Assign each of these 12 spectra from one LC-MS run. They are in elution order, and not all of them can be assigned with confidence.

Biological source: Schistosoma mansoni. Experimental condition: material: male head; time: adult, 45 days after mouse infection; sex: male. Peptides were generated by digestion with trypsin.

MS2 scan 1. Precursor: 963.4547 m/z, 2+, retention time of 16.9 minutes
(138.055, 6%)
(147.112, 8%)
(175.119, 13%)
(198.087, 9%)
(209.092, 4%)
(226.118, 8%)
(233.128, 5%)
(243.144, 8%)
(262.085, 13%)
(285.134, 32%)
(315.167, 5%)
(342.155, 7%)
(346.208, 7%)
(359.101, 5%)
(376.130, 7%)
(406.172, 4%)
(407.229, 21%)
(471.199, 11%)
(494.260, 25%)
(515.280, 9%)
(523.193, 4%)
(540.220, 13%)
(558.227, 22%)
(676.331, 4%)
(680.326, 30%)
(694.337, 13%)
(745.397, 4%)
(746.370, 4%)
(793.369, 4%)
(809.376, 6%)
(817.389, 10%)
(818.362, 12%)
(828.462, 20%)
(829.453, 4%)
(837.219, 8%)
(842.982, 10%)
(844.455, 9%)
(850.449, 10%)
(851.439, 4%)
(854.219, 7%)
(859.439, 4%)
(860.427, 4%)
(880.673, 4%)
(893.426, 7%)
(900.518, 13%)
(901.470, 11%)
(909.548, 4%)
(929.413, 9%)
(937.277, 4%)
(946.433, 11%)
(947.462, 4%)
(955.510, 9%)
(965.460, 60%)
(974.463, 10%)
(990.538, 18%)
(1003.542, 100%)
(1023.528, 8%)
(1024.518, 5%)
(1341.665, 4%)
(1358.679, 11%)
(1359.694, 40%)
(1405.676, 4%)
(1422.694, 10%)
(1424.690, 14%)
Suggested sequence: M[Oxidation]NNKPSTTLNSQTM[Oxidation]AQK
Confidence in the match: 90%
PTMs: oxidation on M1 and oxidation on M14; Elemental formula: C76H132N24O30S2; Share of listed intensity explained: 9%; Backbone bonds with an ion: 6 of 16; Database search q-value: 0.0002
Fragment assignments: 147.112: y1, 198.087: b2-64, 262.085: b2, 346.208: y3, 359.101: b3-17, 376.130: b3, 809.376: y7, 1405.676: y13-17, 1422.694: y13

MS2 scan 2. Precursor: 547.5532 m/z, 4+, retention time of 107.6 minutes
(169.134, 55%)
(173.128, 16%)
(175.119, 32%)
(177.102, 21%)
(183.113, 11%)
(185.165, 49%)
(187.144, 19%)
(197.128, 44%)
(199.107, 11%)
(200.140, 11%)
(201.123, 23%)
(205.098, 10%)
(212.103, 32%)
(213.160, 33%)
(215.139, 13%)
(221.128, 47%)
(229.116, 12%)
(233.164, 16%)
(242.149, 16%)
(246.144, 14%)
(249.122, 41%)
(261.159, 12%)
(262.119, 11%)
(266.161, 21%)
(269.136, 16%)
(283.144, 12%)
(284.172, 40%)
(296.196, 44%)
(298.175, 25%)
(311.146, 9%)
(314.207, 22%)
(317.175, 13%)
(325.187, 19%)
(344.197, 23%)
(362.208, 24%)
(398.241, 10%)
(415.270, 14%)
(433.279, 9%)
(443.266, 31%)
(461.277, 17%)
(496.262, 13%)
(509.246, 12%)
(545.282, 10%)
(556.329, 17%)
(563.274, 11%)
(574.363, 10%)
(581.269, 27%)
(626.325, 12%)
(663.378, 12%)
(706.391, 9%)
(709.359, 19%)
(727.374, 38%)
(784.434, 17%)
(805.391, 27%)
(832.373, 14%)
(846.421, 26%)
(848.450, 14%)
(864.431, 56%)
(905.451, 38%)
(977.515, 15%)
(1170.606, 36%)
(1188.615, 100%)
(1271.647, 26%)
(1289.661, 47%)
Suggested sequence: VLTFLQPVTPNIHTVQDHK
Confidence in the match: 99%
PTMs: none; Elemental formula: C100H159N27O28; Share of listed intensity explained: 74%; Backbone bonds with an ion: 11 of 18; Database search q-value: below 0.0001
Fragment assignments: 169.134: internal PV-28, 173.128: internal VT-28, 183.113: internal VT-18, 185.165: a2, 187.144: internal LT-28, 197.128: internal PV, 199.107: internal TP, 201.123: internal VT, 212.103: internal PN, 213.160: b2, 215.139: internal LT, 221.128: internal TF-28, 233.164: internal FL-28, 242.149: internal LQ, 249.122: internal TF, 261.159: internal FL, 266.161: y2-18, 284.172: y2, 296.196: b3-18, 298.175: internal PVT, 314.207: b3, 325.187: internal QPV, 344.197: internal LTF-18, 362.208: internal LTF, 433.279: a4, 443.266: b4-18, 461.277: b4, 509.246: y4-18, 574.363: b5, 626.325: y5, 709.359: y6-18, 727.374: y6, 846.421: y7-18, 864.431: y7, 977.515: y8, 1170.606: y10-18, 1188.615: y10, 1271.647: y11-18, 1289.661: y11

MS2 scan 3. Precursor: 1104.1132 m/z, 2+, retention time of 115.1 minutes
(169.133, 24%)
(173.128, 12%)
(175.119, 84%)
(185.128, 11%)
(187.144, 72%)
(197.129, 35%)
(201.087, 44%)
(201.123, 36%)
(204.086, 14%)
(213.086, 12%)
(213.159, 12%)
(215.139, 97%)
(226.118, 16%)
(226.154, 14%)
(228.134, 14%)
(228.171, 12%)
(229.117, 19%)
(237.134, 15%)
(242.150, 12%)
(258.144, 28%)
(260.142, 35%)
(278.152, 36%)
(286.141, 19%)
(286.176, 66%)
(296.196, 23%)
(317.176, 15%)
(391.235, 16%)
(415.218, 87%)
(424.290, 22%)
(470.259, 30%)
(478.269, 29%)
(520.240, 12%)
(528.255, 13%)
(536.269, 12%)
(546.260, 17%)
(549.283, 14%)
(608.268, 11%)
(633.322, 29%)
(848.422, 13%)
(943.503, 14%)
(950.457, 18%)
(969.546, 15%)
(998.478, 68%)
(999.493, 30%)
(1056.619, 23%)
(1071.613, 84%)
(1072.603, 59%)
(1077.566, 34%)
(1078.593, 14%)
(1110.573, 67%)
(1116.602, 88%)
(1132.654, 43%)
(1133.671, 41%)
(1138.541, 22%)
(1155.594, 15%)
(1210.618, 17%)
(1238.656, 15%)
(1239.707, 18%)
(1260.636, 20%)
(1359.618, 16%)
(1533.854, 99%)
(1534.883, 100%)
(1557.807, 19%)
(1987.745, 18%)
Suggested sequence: TLAEMKPVVKPTSYAISLMK
Confidence in the match: 99%
PTMs: none; Elemental formula: C100H171N23O28S2; Share of listed intensity explained: 39%; Backbone bonds with an ion: 10 of 19; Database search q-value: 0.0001
Fragment assignments: 187.144: a2, 197.129: b2-18, 215.139: b2, 260.142: y2-18, 278.152: y2, 286.141: internal PTS, 286.176: b3, 296.196: internal PVV, 391.235: y3, 415.218: b4, 424.290: internal KPVV, 478.269: y4, 520.240: internal PTSYA, 528.255: b5-18, 546.260: b5, 633.322: internal PTSYAI, 969.546: b9, 1110.573: y10, 1533.854: y14

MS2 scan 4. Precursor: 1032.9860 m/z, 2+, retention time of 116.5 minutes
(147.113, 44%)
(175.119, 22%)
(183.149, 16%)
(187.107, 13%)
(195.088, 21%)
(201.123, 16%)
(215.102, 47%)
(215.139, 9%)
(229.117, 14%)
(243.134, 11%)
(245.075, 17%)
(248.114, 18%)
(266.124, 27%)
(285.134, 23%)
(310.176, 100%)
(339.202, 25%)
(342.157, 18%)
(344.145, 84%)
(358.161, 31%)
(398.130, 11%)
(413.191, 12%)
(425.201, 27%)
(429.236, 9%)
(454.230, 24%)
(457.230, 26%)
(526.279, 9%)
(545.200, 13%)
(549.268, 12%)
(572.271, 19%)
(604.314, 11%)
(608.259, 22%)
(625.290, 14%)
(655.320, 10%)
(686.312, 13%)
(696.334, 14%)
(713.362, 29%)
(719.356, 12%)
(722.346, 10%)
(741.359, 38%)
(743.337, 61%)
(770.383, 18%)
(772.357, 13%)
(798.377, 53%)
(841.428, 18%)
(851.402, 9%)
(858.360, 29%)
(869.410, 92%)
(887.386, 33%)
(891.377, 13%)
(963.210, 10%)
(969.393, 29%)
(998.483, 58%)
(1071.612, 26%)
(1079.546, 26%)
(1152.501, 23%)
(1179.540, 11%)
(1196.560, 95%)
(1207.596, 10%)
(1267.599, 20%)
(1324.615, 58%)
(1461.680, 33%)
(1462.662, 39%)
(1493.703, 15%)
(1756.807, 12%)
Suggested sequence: VDELFHGAPIQDGNFDYK
Confidence in the match: 99%
PTMs: none; Elemental formula: C94H133N23O30; Share of listed intensity explained: 74%; Backbone bonds with an ion: 15 of 17; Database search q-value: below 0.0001; Species: Schistosoma mansoni
Fragment assignments: 147.113: y1, 187.107: a2, 195.088: internal HG, 215.102: b2, 215.139: internal EL-28, 243.134: internal EL, 245.075: internal DE, 266.124: internal HGA, 285.134: internal FH, 310.176: y2, 339.202: internal PIQ, 342.157: internal FHG, 344.145: b3, 358.161: internal DEL, 413.191: internal FHGA, 425.201: y3, 429.236: a4, 454.230: internal PIQD, 457.230: b4, 572.271: y4, 604.314: b11(2+), 625.290: y11-18(2+), 686.312: y5, 713.362: a6, 722.346: y13-18(2+), 741.359: b6, 743.337: y6, 770.383: a7, 798.377: b7, 851.402: b8-18, 858.360: y7, 869.410: b8, 969.393: y8-17, 1079.546: b10, 1179.540: y10-17, 1196.560: y10, 1207.596: b11, 1267.599: y11, 1324.615: y12, 1461.680: y13, 1493.703: b14

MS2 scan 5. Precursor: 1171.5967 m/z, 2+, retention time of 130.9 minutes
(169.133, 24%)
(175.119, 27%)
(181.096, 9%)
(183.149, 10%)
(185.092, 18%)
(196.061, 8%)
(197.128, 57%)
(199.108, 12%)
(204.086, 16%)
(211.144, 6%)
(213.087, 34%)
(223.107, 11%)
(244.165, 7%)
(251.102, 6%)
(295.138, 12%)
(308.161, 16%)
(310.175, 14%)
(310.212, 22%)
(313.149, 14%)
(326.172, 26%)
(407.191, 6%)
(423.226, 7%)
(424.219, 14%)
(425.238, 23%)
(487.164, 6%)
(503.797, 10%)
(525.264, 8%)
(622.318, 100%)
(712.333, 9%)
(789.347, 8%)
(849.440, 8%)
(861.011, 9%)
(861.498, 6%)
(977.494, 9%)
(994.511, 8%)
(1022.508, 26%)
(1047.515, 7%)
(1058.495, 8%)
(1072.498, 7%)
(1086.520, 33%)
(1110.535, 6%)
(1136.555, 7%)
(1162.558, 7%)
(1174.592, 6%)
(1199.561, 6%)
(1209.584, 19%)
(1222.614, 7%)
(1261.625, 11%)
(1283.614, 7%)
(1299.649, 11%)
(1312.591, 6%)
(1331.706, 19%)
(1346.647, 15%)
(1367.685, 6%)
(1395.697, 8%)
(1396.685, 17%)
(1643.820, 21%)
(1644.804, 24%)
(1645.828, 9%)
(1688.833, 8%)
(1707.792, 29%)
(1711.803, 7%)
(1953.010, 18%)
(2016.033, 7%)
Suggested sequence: DPIPVLPTVHYNM[Oxidation]GGIPTNYK
Confidence in the match: 99%
PTMs: oxidation on M13; Elemental formula: C107H164N26O31S; Share of listed intensity explained: 43%; Backbone bonds with an ion: 10 of 20; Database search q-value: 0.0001; Species: Schistosoma mansoni
Fragment assignments: 185.092: a2, 213.087: b2, 295.138: internal PTN-18, 308.161: b3-18, 310.175: y2, 310.212: internal IPV, 313.149: internal PTN, 326.172: b3, 407.191: y3-17, 423.226: b4, 424.219: y3, 525.264: y4, 622.318: y5, 849.440: y8, 1110.535: y10, 1209.584: y11-64, 1346.647: y12-64, 1643.820: y15-64, 1707.792: y15, 1953.010: y18-64

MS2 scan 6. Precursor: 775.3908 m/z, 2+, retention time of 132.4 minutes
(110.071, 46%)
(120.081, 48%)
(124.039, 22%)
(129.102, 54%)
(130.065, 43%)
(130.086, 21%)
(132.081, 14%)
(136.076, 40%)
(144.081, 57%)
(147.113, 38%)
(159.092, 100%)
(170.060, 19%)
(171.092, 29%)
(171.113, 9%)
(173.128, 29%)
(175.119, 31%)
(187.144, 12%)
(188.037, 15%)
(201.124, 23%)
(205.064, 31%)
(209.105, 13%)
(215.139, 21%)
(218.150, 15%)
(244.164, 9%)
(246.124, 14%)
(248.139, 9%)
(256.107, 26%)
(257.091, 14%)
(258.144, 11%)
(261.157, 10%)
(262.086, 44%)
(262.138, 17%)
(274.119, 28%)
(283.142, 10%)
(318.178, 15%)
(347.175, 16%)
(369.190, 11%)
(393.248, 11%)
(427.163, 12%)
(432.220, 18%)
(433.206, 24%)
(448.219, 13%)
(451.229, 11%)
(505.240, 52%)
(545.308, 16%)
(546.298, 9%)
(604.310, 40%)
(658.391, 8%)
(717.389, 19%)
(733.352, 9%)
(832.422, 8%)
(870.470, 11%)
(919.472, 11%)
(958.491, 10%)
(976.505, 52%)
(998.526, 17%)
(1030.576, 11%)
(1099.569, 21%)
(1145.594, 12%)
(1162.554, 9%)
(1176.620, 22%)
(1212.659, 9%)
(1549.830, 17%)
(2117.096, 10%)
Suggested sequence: WSLTGAM[Oxidation]ELLNGNK
Confidence in the match: 99%
PTMs: oxidation on M7; Elemental formula: C67H108N18O22S; Share of listed intensity explained: 29%; Backbone bonds with an ion: 7 of 13; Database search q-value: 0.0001
Fragment assignments: 129.102: y1-18, 130.086: y1-17, 147.113: y1, 159.092: immonium W, 246.124: a2, 256.107: b2-18, 261.157: y2, 274.119: b2, 318.178: y3, 369.190: b3-18, 432.220: y4, 545.308: y5, 658.391: y6, 870.470: y8-64, 998.526: y10-64, 1099.569: y11-64, 1212.659: y12-64

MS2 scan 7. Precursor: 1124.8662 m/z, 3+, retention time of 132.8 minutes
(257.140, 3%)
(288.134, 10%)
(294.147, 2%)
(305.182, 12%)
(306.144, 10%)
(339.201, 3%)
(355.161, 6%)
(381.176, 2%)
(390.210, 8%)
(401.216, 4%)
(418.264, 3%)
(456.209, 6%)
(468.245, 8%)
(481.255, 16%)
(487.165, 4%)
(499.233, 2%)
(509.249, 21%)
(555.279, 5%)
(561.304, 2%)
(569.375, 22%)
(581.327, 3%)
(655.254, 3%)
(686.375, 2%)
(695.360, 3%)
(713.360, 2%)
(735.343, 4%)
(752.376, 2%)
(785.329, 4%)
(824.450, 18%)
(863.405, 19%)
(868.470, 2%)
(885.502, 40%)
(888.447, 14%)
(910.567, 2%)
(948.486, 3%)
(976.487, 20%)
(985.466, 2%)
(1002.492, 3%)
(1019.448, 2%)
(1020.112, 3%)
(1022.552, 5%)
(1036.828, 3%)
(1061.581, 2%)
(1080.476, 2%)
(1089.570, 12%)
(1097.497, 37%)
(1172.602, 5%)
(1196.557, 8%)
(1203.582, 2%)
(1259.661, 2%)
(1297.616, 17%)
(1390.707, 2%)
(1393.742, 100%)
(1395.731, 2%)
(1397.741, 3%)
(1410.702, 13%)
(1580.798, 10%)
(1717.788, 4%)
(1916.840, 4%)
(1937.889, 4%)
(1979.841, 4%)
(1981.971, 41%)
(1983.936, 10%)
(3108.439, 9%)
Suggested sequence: AFSLKPGAIC[Carbamidomethyl]TIWSQDAEGNSHNPPADLTM[Oxidation]K
Confidence in the match: 60%
Fragment assignments: 288.134: b3-18, 294.147: y2, 306.144: b3, 401.216: b4-18, 824.450: y8-64, 888.447: y8, 985.466: y9-17, 1002.492: y9, 1259.661: b12

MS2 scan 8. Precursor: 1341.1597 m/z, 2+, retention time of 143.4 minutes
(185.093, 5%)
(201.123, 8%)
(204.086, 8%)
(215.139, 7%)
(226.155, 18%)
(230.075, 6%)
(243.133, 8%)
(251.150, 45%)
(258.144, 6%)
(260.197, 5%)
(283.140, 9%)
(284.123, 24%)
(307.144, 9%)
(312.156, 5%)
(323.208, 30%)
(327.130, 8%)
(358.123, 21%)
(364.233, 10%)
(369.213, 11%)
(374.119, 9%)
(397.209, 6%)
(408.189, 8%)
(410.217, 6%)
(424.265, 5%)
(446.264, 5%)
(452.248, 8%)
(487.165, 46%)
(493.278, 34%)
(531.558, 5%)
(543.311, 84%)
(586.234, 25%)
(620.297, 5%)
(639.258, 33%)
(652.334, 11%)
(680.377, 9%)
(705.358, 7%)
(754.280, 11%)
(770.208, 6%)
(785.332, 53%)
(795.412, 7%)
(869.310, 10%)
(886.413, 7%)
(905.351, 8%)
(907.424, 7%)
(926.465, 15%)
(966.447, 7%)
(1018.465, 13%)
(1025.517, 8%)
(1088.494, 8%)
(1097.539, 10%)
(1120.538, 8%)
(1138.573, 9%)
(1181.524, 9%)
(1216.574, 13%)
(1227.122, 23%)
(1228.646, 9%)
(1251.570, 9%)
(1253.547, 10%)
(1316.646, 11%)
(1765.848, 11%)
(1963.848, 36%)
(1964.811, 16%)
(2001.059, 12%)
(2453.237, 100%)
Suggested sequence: NDPPKEAESFMAQVIVMNHPGEIK
Confidence in the match: 90%
PTMs: none; Elemental formula: C117H185N31O37S2; Share of listed intensity explained: 12%; Backbone bonds with an ion: 6 of 23; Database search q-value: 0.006; Species: Schistosoma mansoni
Fragment assignments: 230.075: b2, 260.197: y2, 327.130: b3, 446.264: y4, 543.311: y5, 680.377: y6

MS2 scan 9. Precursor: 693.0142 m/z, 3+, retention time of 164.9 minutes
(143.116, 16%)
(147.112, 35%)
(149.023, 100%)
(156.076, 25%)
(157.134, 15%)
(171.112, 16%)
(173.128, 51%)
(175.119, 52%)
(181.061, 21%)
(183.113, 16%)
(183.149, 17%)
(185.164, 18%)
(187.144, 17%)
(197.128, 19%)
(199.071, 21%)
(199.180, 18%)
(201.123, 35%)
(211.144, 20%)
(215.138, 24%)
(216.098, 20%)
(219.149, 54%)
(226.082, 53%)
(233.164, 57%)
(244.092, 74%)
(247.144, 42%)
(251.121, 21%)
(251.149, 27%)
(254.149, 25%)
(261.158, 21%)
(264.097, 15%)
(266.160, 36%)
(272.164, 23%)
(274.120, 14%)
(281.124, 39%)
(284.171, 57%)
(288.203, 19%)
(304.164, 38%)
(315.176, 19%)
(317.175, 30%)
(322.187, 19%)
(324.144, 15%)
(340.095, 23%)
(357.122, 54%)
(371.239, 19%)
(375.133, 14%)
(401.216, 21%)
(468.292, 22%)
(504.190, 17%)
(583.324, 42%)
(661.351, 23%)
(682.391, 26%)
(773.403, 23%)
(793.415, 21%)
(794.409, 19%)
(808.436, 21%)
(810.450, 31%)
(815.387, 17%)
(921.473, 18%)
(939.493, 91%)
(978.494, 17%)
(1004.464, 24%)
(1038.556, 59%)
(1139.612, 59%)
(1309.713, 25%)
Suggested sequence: ENMFVFGLTVEQVDALHK
Confidence in the match: 90%
PTMs: none; Elemental formula: C94H145N23O28S; Share of listed intensity explained: 42%; Backbone bonds with an ion: 12 of 17; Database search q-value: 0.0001; Species: Schistosoma mansoni
Fragment assignments: 147.112: y1, 216.098: a2, 226.082: b2-18, 244.092: b2, 266.160: y2-18, 284.171: y2, 304.164: internal VFG, 322.187: internal ALH, 357.122: b3-18, 375.133: b3, 468.292: y4, 504.190: b4-18, 583.324: y5, 682.391: y6, 793.415: y7-17, 810.450: y7, 921.473: y8-18, 939.493: y8, 1038.556: y9, 1139.612: y10, 1309.713: y12

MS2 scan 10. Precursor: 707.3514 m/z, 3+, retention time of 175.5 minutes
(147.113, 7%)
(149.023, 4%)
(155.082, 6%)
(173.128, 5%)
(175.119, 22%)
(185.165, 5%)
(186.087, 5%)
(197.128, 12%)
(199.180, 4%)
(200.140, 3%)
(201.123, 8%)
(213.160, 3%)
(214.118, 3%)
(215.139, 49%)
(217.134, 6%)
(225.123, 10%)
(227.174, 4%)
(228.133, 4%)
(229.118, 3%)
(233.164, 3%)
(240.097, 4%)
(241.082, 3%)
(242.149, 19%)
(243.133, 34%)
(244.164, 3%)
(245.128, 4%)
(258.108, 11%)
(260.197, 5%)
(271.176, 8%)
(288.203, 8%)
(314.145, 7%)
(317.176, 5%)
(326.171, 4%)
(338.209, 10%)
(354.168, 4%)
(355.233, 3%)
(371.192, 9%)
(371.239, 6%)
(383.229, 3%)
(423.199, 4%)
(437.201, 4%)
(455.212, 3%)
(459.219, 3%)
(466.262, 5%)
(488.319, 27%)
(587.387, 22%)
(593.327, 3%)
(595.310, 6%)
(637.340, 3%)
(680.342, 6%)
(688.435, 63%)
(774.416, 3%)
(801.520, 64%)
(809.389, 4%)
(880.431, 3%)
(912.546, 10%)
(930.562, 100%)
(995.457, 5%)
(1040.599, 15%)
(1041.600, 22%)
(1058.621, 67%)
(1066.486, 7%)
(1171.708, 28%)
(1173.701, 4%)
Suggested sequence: ANQVAGLVGPFADAESMMALK
Confidence in the match: 90%
PTMs: none; Elemental formula: C92H150N24O29S2; Share of listed intensity explained: 6%; Backbone bonds with an ion: 9 of 20; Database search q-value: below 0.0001; Species: Schistosoma mansoni
Fragment assignments: 147.113: y1, 186.087: b2, 260.197: y2, 314.145: b3, 637.340: b7-17, 680.342: y6, 809.389: y7, 880.431: y8, 995.457: y9, 1066.486: y10

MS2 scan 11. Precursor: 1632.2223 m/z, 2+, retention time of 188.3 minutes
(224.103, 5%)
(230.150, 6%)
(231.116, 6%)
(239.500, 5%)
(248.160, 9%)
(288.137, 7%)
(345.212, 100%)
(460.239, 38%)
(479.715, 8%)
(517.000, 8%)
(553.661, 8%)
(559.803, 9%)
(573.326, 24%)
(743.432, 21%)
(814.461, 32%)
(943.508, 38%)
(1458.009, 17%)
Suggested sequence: VMGMGQNM[Oxidation]GYDAQNDAYVDMIEAGIIDPTK
Confidence in the match: 40%
Lower-ranked matches: VMGMGQNMGYDAQNDAYVDM[Oxidation]IEAGIIDPTK (25%); VMGM[Oxidation]GQNMGYDAQNDAYVDMIEAGIIDPTK (20%)
Same sequence; the site is what is uncertain.
Fragment assignments, assuming the first: 230.150: y2-18, 231.116: b2, 248.160: y2, 288.137: b3, 345.212: y3, 460.239: y4, 573.326: y5, 743.432: y7, 814.461: y8, 943.508: y9

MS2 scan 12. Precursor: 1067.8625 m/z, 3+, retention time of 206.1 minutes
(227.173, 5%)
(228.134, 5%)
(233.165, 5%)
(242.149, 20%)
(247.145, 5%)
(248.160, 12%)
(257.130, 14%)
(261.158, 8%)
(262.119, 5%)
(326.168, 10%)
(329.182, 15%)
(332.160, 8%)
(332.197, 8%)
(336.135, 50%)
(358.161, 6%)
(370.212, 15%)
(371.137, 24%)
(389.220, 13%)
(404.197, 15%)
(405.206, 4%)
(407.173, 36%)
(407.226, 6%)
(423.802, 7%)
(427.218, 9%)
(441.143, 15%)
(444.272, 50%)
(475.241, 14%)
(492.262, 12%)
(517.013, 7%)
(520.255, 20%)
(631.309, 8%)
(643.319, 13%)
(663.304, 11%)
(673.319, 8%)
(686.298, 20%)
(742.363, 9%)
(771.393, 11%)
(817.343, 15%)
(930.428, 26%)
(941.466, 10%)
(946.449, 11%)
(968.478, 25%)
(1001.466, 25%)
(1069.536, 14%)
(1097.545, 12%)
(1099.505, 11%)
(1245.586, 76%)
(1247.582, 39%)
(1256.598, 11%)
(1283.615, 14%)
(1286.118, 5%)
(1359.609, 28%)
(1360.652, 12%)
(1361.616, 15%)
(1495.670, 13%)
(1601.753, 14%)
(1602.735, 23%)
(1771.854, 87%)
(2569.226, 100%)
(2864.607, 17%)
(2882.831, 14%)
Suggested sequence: GMFALLPLDTFSHGILENPFALMHQMDR
Confidence in the match: 90%
PTMs: none; Elemental formula: C145H221N37O39S3; Share of listed intensity explained: 49%; Backbone bonds with an ion: 12 of 27; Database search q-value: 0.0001
Fragment assignments: 227.173: internal LL, 326.168: internal PLD, 332.197: internal FAL, 336.135: b3, 407.173: b4, 427.218: internal PLDT, 492.262: a5, 520.255: b5, 686.298: y5, 817.343: y6, 930.428: y7, 946.449: y16-17(2+), 1001.466: y8, 1245.586: y10, 1359.609: y11, 1601.753: y13, 1771.854: y15, 2569.226: y22